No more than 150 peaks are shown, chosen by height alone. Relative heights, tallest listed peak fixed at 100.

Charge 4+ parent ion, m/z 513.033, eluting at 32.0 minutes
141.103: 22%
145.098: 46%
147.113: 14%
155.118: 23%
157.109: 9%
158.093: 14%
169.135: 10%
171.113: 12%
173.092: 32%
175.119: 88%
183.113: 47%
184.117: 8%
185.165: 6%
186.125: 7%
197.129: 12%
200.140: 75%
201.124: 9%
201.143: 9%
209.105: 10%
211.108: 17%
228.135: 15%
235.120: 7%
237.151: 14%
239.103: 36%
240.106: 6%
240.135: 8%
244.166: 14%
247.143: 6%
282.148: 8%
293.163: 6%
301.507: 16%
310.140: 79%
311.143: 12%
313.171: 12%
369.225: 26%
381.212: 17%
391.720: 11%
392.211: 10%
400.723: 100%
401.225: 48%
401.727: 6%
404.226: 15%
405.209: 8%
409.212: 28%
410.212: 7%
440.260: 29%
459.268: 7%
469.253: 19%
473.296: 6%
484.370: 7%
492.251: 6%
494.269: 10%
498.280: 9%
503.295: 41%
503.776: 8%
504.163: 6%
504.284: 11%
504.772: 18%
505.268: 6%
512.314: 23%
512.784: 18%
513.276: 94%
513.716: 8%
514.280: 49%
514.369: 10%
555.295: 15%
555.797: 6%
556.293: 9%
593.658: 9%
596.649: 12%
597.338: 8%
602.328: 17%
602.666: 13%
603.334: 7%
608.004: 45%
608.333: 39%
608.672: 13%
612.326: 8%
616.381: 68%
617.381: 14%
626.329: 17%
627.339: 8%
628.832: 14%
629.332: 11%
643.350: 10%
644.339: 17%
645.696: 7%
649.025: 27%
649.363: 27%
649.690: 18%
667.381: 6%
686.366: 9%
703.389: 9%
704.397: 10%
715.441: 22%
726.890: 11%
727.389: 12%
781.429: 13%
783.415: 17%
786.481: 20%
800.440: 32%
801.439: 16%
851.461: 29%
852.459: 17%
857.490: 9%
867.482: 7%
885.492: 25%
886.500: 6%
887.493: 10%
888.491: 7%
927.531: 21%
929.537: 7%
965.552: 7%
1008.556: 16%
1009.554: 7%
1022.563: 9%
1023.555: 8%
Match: NLNVRPVFTAHPTEAARR - 99%
Elemental formula: C89H145N31O25
Theoretical neutral mass: 2048.1028 Da
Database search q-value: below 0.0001
Source protein: Phosphoenolpyruvate carboxylase (ppc, A0ABY6I6E5)
Protein positions: 125-142
Precursor neutral mass: 2048.103 Da
Identified fragments: 157.109 = y1-H2O; 158.093 = y1-NH3; 175.119 = y1; 200.140 = a2; 201.143 = a2 isotope; 211.108 = b2-NH3; 228.135 = b2; 237.151 = y4++; 293.163 = y5-NH3++; 313.171 = y8+++; 391.720 = y7-H2O++; 392.211 = y7-NH3++; 400.723 = y7++; 401.225 = y7++ isotope; 401.727 = y7++ 2nd isotope; 469.253 = y8++; 473.296 = y4; 504.772 = y9++; 555.295 = y10++; 555.797 = y10++ isotope; 608.004 = y16+++; 608.333 = y16+++ isotope; 608.672 = y16+++ 2nd isotope; 626.329 = int PTEAAR; 628.832 = y11++; 629.332 = y11++ isotope; 645.696 = y17+++; 686.366 = y6-NH3; 703.389 = y6; 726.890 = y13++; 727.389 = y13++ isotope; 783.415 = y7-NH3; 800.440 = y7; 801.439 = y7 isotope

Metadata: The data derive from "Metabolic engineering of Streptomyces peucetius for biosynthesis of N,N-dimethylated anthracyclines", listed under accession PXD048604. organism=Streptomyces peucetius subsp. caesius. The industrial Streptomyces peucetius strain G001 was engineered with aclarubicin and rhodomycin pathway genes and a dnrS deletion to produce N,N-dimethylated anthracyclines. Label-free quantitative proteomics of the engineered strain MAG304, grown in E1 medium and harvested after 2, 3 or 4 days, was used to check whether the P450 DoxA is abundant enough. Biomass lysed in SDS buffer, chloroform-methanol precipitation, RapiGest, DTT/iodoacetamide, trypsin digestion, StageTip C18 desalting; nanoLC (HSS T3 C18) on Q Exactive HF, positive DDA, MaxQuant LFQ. Digest: trypsin. Mass spectrometer Q Exactive HF, fragmentation HCD.